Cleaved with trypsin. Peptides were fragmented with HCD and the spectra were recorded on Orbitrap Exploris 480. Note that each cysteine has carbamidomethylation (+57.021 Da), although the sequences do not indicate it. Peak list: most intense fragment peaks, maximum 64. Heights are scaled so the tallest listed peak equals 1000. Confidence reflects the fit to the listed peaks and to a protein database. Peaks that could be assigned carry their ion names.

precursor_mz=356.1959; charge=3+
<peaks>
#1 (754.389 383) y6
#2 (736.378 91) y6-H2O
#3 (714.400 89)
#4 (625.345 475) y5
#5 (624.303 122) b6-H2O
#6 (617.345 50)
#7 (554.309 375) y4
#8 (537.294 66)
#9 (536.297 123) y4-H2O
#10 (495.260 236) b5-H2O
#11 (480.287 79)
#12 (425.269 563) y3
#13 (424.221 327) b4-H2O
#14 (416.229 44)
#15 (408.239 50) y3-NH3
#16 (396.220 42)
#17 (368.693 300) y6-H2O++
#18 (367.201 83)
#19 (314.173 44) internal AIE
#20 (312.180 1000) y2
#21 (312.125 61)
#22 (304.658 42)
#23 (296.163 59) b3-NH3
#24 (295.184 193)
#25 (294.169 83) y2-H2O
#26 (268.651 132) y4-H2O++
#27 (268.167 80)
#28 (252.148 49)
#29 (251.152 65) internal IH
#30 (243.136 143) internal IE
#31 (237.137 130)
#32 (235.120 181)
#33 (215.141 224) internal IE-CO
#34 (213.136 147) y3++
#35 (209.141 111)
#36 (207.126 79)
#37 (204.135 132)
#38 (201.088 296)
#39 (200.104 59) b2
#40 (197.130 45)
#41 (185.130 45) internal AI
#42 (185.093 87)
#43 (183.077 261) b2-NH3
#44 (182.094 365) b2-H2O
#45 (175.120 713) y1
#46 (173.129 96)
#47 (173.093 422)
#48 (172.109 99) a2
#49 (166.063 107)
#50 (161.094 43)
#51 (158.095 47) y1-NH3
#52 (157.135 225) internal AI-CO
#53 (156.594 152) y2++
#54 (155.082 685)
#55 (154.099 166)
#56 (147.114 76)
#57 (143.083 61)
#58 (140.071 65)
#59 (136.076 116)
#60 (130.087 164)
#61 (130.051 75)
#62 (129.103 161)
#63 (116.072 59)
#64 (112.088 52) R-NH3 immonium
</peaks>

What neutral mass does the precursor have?
In daltons, 1065.566, from (m/z − 1.00728) × 3.

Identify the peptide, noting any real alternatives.
QAIEAEIHR (prob. 99%)
Likely co-fragmented peptide: AETTSTVHVHPHLYGK (5+), giving y1 147.114, b2 201.088, y2 204.135, y3 367.201, y4 480.287, y5 617.345, y6 714.400